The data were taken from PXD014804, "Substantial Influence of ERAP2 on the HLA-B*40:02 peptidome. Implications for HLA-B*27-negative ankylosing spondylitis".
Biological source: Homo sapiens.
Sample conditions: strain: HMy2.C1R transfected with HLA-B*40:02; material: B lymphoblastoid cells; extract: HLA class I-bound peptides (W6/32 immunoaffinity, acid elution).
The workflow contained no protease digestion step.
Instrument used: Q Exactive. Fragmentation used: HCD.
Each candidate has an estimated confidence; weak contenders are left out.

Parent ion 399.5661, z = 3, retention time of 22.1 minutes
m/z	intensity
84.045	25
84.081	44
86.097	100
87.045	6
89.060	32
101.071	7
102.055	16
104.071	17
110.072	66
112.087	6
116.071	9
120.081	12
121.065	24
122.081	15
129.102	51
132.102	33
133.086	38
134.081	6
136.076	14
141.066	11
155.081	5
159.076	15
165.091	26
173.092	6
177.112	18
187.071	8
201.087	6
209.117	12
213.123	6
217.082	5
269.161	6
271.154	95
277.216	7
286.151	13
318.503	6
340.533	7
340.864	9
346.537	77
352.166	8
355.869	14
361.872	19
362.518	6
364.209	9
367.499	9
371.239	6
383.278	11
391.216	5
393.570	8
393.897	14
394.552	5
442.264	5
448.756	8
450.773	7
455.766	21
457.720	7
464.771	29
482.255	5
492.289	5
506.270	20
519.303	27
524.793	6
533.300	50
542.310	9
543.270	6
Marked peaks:
84.045 Imm-E-H2O
84.081 Imm-K-NH3
86.097 Imm-L/I
102.055 Imm-E
110.072 Imm-H
112.087 Imm-R-NH3
132.102 y1
269.161 y2
286.151 b2
455.766 b8-H2O^2
464.771 b8^2
533.300 b9^2
Match: REKRSLASHL (80%)